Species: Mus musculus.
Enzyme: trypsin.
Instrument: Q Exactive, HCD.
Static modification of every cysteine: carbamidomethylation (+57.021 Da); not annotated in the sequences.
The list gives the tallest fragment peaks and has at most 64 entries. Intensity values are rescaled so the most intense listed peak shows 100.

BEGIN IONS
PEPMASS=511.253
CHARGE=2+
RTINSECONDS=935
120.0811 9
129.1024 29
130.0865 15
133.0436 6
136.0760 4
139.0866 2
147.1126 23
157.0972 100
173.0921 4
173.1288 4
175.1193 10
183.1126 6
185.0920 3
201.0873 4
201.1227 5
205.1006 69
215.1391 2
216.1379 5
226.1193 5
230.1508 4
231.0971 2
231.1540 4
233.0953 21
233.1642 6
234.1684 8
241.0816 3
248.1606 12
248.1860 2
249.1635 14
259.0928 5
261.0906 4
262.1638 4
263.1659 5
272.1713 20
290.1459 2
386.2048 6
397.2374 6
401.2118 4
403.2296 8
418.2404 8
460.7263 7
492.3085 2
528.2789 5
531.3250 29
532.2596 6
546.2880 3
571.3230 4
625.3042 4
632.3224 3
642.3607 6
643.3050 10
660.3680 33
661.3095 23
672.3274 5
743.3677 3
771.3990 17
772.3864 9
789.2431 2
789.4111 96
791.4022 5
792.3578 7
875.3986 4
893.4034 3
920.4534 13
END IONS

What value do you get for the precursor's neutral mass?
1020.491 Da, from (m/z − 1.00728) × 2.

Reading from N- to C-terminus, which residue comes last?
Lysine (K)

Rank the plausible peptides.
* TMEEIRDK: 0.99

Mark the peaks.
y1-H2O = 129.1024, y1-NH3 = 130.0865, y1 = 147.1126, a2 = 205.1006, EE-CO internal = 231.0971, b2 = 233.0953, EE-H2O internal = 241.0816, EE internal = 259.0928, ME internal = 261.0906, y6-H2O++ = 386.2048, y3-NH3 = 401.2118, y3 = 418.2404, y7++ = 460.7263, EEIR internal = 528.2789, y4 = 531.3250, y5-H2O = 642.3607, y5 = 660.3680, y6-H2O = 771.3990, y6-NH3 = 772.3864, y6 = 789.4111, b7 = 875.3986, y7 = 920.4534